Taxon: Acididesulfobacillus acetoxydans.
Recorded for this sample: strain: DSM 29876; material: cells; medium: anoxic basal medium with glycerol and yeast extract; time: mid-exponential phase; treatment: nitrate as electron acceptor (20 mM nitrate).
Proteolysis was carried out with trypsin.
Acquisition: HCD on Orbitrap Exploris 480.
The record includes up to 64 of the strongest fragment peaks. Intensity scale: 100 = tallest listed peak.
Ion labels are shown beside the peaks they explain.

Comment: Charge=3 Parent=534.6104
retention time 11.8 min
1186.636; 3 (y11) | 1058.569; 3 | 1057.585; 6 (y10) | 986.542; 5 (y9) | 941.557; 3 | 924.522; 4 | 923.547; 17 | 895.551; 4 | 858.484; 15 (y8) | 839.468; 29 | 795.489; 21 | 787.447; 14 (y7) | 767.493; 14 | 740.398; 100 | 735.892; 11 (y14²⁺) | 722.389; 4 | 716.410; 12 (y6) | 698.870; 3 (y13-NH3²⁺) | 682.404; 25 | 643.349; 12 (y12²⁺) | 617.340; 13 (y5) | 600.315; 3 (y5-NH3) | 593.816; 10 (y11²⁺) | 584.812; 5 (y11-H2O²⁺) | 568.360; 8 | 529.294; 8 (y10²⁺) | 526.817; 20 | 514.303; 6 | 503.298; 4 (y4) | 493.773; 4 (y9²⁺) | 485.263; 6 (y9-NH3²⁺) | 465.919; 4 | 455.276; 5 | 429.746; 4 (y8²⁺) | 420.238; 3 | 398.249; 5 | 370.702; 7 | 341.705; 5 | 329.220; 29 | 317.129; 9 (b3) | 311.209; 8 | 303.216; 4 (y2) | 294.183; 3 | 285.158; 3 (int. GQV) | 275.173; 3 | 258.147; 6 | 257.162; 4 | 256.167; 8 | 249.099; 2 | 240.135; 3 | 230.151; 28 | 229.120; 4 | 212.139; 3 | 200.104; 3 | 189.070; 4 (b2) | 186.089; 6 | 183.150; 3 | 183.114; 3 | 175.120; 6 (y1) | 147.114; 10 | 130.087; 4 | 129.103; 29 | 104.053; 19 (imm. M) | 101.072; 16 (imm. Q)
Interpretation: MGQVEAQAAVNAEKR
Match confidence: 0.99
PTMs: none | Molecular formula: C65H112N22O23S | Explained intensity: 31% | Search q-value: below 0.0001 | Protein match: ATP-dependent protease ATPase subunit HslU (hslU, A0A8S0XZS8) | Protein positions: 116-130 | Species: Acididesulfobacillus acetoxydans | Precursor neutral mass: 1600.809 Da | Order not shown by the fragments: A12-E13
Likely co-fragmented peptide: RLANLNLQK, 2+, precursor 535.33. Ions: y1 147.11, y2 275.17, b4 455.28, b5 568.36, b6 682.40, b7 795.49, b8 923.55